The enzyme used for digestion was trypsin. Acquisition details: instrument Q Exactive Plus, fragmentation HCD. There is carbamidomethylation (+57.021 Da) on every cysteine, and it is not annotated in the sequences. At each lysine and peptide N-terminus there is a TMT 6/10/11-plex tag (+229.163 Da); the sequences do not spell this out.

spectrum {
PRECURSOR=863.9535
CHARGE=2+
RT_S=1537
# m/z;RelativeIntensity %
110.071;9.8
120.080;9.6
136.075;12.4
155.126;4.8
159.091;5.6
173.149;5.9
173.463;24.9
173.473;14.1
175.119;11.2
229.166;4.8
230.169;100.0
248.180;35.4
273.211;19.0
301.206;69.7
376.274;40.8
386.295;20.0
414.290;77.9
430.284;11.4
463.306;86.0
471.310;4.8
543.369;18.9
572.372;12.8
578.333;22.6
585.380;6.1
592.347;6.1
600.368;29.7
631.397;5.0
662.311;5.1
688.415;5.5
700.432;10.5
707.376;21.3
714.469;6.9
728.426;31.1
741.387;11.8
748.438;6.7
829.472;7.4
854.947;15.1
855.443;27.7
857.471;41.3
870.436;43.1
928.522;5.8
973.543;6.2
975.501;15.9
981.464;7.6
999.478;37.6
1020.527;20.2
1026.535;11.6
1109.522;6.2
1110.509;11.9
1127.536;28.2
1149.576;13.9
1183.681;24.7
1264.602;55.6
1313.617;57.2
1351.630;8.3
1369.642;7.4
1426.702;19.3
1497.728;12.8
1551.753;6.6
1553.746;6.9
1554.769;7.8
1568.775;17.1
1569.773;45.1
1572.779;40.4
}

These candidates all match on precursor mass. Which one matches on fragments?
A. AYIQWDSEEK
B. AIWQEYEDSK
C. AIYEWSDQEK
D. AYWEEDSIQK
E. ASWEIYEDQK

The answer is B.

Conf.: very strong, 99%
Fragment assignments:
imm(Y): 136.075
imm(W): 159.091
intact tag: 230.169
a(1): 273.211
b(1): 301.206
y(1): 376.274
a(2): 386.295
b(2): 414.290
y(2): 463.306
a(3): 572.372
y(3): 578.333
b(3): 600.368
a(4): 700.432
y(4): 707.376
b(4): 728.426
a(5): 829.472
p-18(2+): 854.947
p-17(2+): 855.443
b(5): 857.471
y(5): 870.436
y(6)-18: 981.464
y(6): 999.478
b(6): 1020.527
y(7)-18: 1109.522
y(7)-17: 1110.509
y(7): 1127.536
b(7): 1149.576
b(8): 1264.602
y(8): 1313.617
b(9): 1351.630
y(9): 1426.702